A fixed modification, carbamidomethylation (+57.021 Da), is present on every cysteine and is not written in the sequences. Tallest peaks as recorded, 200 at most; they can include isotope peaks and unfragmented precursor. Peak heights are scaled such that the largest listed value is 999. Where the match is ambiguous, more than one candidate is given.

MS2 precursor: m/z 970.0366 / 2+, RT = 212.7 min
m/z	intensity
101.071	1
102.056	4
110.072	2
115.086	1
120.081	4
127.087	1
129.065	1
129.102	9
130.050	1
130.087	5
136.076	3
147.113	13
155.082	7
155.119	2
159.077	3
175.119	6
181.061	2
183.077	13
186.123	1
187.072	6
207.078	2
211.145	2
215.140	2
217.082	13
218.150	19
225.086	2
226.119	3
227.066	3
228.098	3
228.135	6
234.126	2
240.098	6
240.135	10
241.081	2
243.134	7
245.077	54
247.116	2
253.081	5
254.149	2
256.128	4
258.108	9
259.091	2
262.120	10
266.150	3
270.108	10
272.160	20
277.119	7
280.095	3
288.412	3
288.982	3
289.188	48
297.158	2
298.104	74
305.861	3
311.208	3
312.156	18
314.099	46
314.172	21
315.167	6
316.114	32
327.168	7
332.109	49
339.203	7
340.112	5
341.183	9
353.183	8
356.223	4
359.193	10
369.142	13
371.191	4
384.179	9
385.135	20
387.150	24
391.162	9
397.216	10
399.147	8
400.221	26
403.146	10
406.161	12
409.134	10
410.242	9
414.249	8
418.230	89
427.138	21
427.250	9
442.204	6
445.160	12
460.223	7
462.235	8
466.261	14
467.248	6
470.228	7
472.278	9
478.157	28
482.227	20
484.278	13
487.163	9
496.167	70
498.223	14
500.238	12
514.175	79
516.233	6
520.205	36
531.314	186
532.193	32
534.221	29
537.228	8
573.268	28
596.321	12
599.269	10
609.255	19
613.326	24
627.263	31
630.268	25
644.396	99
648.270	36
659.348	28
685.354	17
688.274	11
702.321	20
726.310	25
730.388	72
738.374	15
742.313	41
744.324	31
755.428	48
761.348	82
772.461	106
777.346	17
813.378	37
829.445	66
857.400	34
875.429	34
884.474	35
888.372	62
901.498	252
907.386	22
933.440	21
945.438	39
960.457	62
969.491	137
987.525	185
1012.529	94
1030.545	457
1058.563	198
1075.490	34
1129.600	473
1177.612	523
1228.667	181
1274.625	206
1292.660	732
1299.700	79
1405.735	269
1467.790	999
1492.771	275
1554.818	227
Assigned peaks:
ion	m/z
b2	159.077
y1	175.119
int(PAA)	240.135
b3-18	254.149
int(SPA)	256.128
b3	272.160
int(SPAA)	327.168
int(PAAV)	339.203
y4-17	397.216
int(PAAVA)	410.242
y4	414.249
b5	472.278
y7	659.348
y8	730.388
y9	829.445
y11	987.525
y12	1058.563
y13	1129.600
y14	1228.667
y15	1299.700
y17	1467.790
y18	1554.818
Best hit: TGLLSPAAVAASAVASASPAAR (99%)
Modified residues: none
Theoretical neutral mass: 1938.0534 Da
Matched intensity: 32%
Backbone bonds with an ion: 14 of 21
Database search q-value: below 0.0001
Protein: NADH:ubiquinone reductase (non-electrogenic) (BN1205_039320, A0A0F7UUH3)
Protein positions: 71-92
Species: Toxoplasma gondii
Further peaks fit a co-eluting peptide: EADESLNFEEQILEAAK (2+, m/z 968.47): y1 147.113, y2 218.150, y3 289.188, b3 316.114, y4 418.230, b4 445.160, y5 531.314, b5 532.193, y6 644.396, y7 772.461, y8 901.498, y9 1030.545, y10 1177.612

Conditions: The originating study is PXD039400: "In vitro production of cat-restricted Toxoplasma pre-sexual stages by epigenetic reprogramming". Organisms in this study: Homo sapiens and Toxoplasma gondii RH. Sample conditions: strain: RH AP2XII-1 mAID / AP2XI-2 mAID; material: infected human foreskin fibroblast cells; genotype: AP2XII-1 and AP2XI-2 conditional double knockdown (auxin-inducible degron); treatment: indole-3-acetic acid (AP2 depletion); time: 48 h; medium: DMEM with 10% fetal bovine serum. Enzymatic digestion was performed using trypsin. MS instrument: Q Exactive HF.